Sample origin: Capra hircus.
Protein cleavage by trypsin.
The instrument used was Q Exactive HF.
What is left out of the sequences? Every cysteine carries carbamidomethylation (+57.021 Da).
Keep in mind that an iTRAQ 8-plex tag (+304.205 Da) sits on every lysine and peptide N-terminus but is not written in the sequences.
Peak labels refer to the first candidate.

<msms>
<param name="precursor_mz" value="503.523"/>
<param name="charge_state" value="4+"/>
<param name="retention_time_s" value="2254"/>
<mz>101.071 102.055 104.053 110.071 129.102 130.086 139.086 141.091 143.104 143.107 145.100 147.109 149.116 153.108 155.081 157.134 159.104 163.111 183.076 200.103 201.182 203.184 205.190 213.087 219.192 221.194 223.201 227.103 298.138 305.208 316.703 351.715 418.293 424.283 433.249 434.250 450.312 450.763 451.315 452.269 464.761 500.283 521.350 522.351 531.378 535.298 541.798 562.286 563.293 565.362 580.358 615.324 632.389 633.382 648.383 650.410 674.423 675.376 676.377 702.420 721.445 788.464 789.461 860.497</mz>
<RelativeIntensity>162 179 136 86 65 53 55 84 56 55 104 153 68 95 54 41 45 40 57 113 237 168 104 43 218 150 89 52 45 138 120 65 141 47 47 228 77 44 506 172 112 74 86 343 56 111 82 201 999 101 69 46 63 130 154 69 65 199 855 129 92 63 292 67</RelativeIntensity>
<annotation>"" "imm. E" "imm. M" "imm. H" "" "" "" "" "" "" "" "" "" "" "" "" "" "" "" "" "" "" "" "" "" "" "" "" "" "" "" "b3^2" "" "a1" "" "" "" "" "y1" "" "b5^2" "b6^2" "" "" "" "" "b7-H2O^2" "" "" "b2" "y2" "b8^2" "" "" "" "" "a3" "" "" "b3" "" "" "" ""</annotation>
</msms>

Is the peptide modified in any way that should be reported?
No, none.

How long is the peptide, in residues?
It contains 12 residues.

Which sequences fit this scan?
- FLHPEATEAMEK (98%)
Probably mixed in: EEILAQAK, 3+, precursor 503.97. Ions: y2 at 522.351, b2 at 563.293, y3 at 650.410, b3 at 676.377, y4 at 721.445, b4 at 789.461, b5 at 860.497